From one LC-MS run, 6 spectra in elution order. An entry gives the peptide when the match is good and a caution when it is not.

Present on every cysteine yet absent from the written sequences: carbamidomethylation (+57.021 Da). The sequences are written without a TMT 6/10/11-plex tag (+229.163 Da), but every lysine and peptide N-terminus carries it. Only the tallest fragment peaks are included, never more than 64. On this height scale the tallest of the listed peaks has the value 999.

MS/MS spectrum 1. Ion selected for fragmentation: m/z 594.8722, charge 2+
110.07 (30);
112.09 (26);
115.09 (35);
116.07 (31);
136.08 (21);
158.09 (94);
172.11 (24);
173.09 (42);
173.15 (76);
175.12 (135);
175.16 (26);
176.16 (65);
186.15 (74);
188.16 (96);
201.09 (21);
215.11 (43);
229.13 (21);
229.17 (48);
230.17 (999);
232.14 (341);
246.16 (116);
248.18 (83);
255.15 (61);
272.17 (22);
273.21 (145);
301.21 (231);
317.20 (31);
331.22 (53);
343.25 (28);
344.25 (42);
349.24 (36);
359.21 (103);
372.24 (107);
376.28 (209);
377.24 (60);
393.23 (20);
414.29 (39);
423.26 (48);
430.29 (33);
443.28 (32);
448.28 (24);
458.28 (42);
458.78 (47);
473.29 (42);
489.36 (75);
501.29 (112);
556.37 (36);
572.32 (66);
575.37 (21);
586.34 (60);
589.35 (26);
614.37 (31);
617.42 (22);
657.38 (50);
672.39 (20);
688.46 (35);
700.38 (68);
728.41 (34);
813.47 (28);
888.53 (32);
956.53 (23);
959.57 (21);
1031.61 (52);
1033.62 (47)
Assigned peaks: intact tag = 230.17 | a1 = 273.21 | b1 = 301.21 | y1 = 376.28 | b2 = 414.29 | y2-NH3 = 430.29 | y4 = 575.37 | b4 = 614.37 | b7 = 813.47 | y7 = 888.53
First choice: AIEAAGAK (0.60); alternatively anything else (0.40)

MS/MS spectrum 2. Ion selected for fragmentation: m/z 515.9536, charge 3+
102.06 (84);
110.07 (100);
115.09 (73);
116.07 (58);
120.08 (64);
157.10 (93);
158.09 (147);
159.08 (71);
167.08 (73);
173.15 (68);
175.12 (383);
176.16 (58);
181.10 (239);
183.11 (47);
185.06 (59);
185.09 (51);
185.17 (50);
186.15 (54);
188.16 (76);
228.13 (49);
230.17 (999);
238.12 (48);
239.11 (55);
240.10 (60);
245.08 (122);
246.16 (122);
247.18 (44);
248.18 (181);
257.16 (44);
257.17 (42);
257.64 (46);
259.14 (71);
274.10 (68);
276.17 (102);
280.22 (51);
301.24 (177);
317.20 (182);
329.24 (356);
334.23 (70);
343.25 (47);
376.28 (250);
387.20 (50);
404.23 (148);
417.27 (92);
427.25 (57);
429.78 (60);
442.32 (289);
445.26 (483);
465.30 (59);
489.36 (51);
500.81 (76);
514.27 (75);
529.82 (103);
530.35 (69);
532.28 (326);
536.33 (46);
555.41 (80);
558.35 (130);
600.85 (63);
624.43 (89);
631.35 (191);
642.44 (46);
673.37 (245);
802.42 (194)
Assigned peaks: imm(E) = 102.06 | y1-NH3 = 158.09 | y1 = 175.12 | intact tag = 230.17 | y4-H2O^2 = 257.64 | y2-NH3 = 259.14 | y2 = 276.17 | b1 = 317.20 | y3-NH3 = 387.20 | y3 = 404.23 | a2 = 417.27 | b2-H2O = 427.25 | b2 = 445.26 | y4-H2O = 514.27 | a3 = 530.35 | y4 = 532.28 | b3 = 558.35 | y5 = 631.35 | b4 = 673.37 | b5 = 802.42
First choice: SQIDELVQQTR (0.99)
Calculated monoisotopic mass: 1544.8361 Da
Explained intensity: 51%
Residues whose order the peaks leave open: none

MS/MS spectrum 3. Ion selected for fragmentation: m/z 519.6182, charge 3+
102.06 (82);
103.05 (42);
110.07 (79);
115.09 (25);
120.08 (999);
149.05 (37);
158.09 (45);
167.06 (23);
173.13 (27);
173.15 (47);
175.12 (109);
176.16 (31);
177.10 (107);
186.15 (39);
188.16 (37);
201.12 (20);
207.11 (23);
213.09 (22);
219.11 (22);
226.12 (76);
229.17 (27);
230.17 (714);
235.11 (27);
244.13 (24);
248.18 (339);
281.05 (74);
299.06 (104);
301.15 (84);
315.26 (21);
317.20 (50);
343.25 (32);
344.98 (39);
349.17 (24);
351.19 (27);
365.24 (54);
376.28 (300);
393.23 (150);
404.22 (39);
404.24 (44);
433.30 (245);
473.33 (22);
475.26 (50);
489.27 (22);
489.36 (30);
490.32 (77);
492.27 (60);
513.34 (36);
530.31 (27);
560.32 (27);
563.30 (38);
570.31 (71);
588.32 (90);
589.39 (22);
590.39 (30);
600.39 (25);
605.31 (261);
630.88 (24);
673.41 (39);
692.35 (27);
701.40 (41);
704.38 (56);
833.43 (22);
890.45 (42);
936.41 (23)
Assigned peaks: imm(E) = 102.06 | imm(F) = 120.08 | intact tag = 230.17 | a1 = 365.24 | y1 = 376.28 | b1 = 393.23 | y2 = 433.30 | b3 = 605.31 | b4 = 704.38 | b5 = 833.43 | b6 = 890.45
First choice: YPDVEGFSGK (0.99)
Calculated monoisotopic mass: 1555.8288 Da
Explained intensity: 53%
Residues whose order the peaks leave open: P2-D3, F7-S8

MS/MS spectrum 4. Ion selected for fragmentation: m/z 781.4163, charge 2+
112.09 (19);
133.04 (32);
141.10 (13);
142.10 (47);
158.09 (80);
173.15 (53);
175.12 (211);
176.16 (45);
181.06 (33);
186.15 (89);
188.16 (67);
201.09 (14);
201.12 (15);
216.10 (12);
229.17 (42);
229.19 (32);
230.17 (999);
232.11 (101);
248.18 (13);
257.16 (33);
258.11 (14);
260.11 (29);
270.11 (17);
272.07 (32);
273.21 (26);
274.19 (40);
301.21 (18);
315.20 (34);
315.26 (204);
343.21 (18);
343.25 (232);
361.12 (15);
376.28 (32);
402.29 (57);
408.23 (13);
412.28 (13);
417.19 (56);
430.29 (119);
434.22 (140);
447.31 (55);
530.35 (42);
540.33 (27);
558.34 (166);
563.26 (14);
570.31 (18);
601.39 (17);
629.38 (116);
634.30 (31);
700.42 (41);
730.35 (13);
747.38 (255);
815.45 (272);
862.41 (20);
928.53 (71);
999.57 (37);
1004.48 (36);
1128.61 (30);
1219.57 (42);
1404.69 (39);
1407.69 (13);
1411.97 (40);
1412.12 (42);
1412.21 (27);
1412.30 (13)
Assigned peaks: imm(R-NH3) = 112.09 | imm(C(cam)) = 133.04 | y1-NH3 = 158.09 | y1 = 175.12 | int AE = 201.09 | int SQ = 216.10 | intact tag = 230.17 | int CV-CO = 232.11 | y2-NH3 = 257.16 | int AAD = 258.11 | int CV = 260.11 | y2 = 274.19 | a1 = 315.26 | b1 = 343.25 | int AEC = 361.12 | a2 = 402.29 | b2-H2O = 412.28 | y3-NH3 = 417.19 | b2 = 430.29 | y3 = 434.22 | a3 = 530.35 | b3-H2O = 540.33 | b3 = 558.34 | y4 = 563.26 | a4 = 601.39 | b4 = 629.38 | y5 = 634.30 | b5 = 700.42 | y6-NH3 = 730.35 | y6 = 747.38 | b6 = 815.45 | y7 = 862.41 | b7 = 928.53 | b8 = 999.57 | y9 = 1004.48 | b9 = 1128.61 | y11 = 1219.57
First choice: LSQAADLAECVR (0.99)
Calculated monoisotopic mass: 1560.8133 Da
Explained intensity: 80%
Source protein: Adenosine kinase (EMIHUDRAFT_434127, R1F2Z0)
Species: Emiliania huxleyi
Residues whose order the peaks leave open: none

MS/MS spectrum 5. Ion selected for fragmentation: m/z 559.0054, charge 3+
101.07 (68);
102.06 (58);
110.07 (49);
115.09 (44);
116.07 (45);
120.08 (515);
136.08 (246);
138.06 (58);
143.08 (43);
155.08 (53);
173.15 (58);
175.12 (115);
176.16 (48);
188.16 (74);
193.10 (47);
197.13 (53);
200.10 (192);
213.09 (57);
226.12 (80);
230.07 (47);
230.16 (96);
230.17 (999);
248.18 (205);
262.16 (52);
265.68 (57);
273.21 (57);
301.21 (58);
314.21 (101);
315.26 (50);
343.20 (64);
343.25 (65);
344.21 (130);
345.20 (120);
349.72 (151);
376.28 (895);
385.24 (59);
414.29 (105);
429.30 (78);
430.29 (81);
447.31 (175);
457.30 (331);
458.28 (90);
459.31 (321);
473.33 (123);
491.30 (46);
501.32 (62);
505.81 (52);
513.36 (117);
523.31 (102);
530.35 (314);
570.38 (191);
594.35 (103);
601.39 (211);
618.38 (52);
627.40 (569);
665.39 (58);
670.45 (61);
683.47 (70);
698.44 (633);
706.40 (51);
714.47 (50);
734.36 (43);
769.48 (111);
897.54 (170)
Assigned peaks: imm(Q) = 101.07 | int GAA = 200.10 | y2-CH4SO^2 = 230.16 | intact tag = 230.17 | y2^2 = 262.16 | b1 = 344.21 | y1 = 376.28 | a2 = 429.30 | b2 = 457.30 | y2-CH4SO = 459.31 | y2 = 523.31 | y3-CH4SO = 530.35 | b3 = 570.38 | y3 = 594.35 | y4-CH4SO = 601.39 | b4 = 627.40 | y4 = 665.39 | a5 = 670.45 | b5 = 698.44 | y5-CH4SO = 714.47 | b6 = 769.48 | b7 = 897.54
First choice: NLIGAAQLAAM(+15.99)K (0.99)
Calculated monoisotopic mass: 1673.9904 Da
Explained intensity: 60%
Residues whose order the peaks leave open: none

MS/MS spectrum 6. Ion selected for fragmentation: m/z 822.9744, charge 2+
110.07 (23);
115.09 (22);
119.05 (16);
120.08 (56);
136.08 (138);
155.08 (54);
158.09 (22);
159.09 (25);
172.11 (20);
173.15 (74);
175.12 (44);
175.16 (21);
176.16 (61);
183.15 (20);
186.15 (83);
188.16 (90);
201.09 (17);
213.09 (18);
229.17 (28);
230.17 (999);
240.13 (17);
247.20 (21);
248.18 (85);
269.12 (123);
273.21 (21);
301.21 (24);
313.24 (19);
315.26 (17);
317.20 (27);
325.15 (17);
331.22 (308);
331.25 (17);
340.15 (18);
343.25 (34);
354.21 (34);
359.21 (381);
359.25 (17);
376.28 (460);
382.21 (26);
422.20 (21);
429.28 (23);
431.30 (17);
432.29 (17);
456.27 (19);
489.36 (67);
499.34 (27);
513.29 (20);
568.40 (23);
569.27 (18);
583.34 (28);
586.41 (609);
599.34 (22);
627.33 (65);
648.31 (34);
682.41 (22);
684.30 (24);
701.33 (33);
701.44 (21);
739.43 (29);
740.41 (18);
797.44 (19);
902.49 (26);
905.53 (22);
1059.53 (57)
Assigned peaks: imm(F) = 120.08 | int PG = 155.08 | int DP = 213.09 | intact tag = 230.17 | int PGN = 269.12 | a1 = 331.22 | b1 = 359.21 | y1-NH3 = 359.25 | y1 = 376.28 | int PGNL = 382.21 | b2 = 456.27 | y2 = 489.36 | b3 = 513.29 | y3-H2O = 568.40 | y3 = 586.41 | a4 = 599.34 | b4 = 627.33 | y4 = 701.44 | b5 = 740.41 | b6 = 797.44 | y6 = 905.53 | b8 = 1059.53
First choice: EPGNLGFDPLK (0.99)
Calculated monoisotopic mass: 1643.9289 Da
Explained intensity: 71%
Residues whose order the peaks leave open: none

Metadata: The sample material stems from Emiliania huxleyi. Quantitative TMT proteomics of whole-cell Emiliania huxleyi proteome over a 24 hour light/dark cycle, and comparing calcifying C-cells with non-calcifying N-cells. The design samples time points across the diel cycle. Digestion of the proteins employed trypsin. How were the spectra acquired? On Q Exactive HF, using HCD.